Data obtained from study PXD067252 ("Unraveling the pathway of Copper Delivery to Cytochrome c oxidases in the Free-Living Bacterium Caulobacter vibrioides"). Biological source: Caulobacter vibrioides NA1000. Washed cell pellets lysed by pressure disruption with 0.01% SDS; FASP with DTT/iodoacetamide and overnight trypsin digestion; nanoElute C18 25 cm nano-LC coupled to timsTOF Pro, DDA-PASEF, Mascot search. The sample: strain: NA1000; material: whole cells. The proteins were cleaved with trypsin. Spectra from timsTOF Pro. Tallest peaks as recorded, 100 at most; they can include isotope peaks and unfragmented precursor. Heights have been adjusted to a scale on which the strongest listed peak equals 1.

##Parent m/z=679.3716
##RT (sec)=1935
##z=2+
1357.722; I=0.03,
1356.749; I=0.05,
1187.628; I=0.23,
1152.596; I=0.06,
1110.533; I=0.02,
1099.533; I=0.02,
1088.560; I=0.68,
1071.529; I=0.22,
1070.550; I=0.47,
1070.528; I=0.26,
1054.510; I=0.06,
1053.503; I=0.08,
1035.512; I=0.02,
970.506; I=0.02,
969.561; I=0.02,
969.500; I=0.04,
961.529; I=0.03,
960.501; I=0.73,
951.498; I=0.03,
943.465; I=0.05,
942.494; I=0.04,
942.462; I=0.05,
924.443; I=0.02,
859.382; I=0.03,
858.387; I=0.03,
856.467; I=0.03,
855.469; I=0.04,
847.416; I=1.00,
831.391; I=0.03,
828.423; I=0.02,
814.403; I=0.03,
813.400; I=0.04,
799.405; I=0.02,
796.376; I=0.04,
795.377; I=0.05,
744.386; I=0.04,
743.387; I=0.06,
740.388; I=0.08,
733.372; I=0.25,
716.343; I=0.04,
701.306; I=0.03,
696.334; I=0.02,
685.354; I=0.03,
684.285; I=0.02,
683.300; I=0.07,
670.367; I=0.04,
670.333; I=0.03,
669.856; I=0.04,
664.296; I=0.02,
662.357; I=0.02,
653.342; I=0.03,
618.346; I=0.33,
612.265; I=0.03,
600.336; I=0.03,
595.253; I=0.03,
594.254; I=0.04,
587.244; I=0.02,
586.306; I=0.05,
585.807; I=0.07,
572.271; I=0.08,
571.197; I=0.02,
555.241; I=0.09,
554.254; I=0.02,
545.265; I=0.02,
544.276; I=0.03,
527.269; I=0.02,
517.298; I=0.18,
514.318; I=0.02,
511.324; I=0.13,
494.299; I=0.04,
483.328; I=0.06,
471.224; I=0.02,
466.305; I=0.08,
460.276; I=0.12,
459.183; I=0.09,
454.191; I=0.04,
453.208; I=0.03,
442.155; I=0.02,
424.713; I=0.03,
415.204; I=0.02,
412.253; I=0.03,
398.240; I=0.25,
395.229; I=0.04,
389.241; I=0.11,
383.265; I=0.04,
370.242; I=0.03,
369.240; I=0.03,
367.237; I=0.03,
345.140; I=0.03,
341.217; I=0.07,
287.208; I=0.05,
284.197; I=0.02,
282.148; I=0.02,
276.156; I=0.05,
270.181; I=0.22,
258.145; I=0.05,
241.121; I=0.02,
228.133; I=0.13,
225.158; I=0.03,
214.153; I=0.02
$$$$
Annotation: [(276.156, "y2"), (389.241, "y3"), (460.276, "y4"), (517.298, "y5"), (618.346, "y6"), (733.372, "y7"), (847.416, "y8"), (960.501, "y9"), (1088.560, "y10"), (1187.628, "y11"), (270.181, "b3"), (398.240, "b4"), (511.324, "b5"), (740.388, "b7"), (969.500, "b10"), (258.145, "y2-H2O"), (600.336, "y6-H2O"), (716.343, "y7-NH3"), (415.204, "y8-H2O++"), (942.494, "y9-H2O"), (1070.550, "y10-H2O"), (585.807, "y11-NH3++"), (494.299, "b5-NH3"), (951.498, "b10-H2O"), (370.242, "a4"), (483.328, "a5"), (670.367, "parent-H2O++"), (228.133, "int. VQ"), (341.217, "int. LVQ"), (345.140, "int. DTGA"), (586.306, "y11-NH3++ isotope"), (970.506, "b10 isotope")]
Candidate: GLVQINDTGAIEK
Certainty: 0.99
Calculated mass: 1356.7249 Da
Error: +2.8 ppm
Explained intensity: 66%
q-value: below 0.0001
Protein's organism: Caulobacter vibrioides